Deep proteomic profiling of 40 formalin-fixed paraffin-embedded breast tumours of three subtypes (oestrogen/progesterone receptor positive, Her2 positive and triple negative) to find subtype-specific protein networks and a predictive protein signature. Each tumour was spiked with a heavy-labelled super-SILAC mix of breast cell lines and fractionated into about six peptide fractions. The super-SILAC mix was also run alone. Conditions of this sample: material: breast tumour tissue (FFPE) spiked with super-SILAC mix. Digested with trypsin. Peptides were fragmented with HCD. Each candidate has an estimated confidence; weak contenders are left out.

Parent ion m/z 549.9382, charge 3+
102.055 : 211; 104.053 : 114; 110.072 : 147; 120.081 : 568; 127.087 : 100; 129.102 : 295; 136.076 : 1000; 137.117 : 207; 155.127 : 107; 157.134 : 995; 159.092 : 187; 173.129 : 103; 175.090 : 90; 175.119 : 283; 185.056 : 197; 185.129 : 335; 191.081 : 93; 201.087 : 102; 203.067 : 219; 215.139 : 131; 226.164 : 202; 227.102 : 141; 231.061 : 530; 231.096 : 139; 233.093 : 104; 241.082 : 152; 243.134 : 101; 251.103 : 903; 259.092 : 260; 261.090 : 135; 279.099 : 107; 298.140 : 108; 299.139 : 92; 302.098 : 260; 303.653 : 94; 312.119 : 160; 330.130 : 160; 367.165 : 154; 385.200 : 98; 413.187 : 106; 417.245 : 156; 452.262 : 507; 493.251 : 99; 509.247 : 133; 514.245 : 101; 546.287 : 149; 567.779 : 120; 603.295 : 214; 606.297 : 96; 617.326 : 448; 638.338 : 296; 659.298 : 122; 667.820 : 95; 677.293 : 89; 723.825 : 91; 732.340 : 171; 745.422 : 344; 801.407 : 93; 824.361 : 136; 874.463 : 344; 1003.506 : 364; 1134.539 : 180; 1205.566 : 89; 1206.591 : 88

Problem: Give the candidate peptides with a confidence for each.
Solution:
  ALEEAMEQ[Deamidated]KAELER	confident, 99%

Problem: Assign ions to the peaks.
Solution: {"102.055": "imm(E)", "104.053": "imm(M)", "157.134": "a2", "175.119": "y1", "185.129": "b2", "312.119": "int EEA-H2O", "330.130": "int EEA", "417.245": "y3", "493.251": "y8-H2O^2", "514.245": "b5", "546.287": "y4", "567.779": "y9^2", "603.295": "y10^2", "617.326": "y5", "659.298": "y11-NH3^2", "667.820": "y11^2", "723.825": "y12-NH3^2", "732.340": "y12^2", "745.422": "y6", "874.463": "y7", "1003.506": "y8", "1134.539": "y9"}

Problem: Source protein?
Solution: Myosin-9 (MYH9, P35579), residues 1484 to 1497.

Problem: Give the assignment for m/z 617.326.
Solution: m/z 617.326 is labelled y5, which refers to the last 5 residues (AELER), charge 1+.

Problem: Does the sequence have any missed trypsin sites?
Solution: Cleavage did not occur after K9; the total is 1.